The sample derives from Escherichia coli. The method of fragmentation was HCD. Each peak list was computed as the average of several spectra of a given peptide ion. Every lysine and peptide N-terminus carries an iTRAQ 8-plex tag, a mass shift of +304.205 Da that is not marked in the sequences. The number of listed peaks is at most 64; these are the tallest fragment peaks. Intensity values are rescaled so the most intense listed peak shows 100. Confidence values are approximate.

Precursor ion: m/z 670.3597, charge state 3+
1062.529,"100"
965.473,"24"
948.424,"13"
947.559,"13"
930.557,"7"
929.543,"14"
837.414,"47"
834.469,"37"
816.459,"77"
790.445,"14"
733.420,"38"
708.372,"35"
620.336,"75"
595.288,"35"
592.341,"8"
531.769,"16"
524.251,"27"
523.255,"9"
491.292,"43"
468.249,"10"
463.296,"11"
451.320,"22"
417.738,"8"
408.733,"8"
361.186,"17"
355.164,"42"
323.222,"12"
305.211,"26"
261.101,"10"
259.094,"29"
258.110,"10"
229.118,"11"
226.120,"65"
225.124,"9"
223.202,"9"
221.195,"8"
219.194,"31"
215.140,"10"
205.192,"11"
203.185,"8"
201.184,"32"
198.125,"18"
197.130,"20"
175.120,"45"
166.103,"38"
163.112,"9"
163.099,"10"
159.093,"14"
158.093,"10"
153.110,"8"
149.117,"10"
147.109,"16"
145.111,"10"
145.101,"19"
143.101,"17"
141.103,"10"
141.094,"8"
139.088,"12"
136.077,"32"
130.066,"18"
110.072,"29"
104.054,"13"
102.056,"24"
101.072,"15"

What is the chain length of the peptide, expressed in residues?
Length: 14 residues.

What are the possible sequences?
WELTIPQELAYGER (high, 99%)

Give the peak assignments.
101.07 [Q immonium], 102.06 [E immonium], 136.08 [Y immonium], 158.09 [y1-NH3], 159.09 [W immonium], 175.12 [y1], 197.13 [int. LT-H2O], 198.13 [int. PQ-CO], 215.14 [int. LT], 226.12 [int. PQ], 258.11 [int. QE], 305.21 [cleaved tag], 355.16 [int. PQE], 361.19 [y3], 463.30 [a1], 468.25 [int. IPQE], 491.29 [b1], 523.26 [y9-NH3++], 524.25 [y4], 531.77 [y9++], 592.34 [a2], 595.29 [y5], 620.34 [b2], 708.37 [y6], 733.42 [b3], 816.46 [b4-H2O], 834.47 [b4], 837.41 [y7], 929.54 [b5-H2O], 930.56 [b5-H2O isotope], 947.56 [b5], 965.47 [y8], 1062.53 [y9]

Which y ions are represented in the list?
y1, y3, y4, y5, y6, y7, y8 and y9.

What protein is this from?
FKBP-type 22 kDa peptidyl-prolyl cis-trans isomerase (fklB, P0A9L3), residues 171 to 184.

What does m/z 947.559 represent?
The ion b5 gives the peak at m/z 947.559; it corresponds to the first 5 residues (WELTI), charge 1+.

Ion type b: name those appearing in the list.
b1, b2, b3, b4 and b5.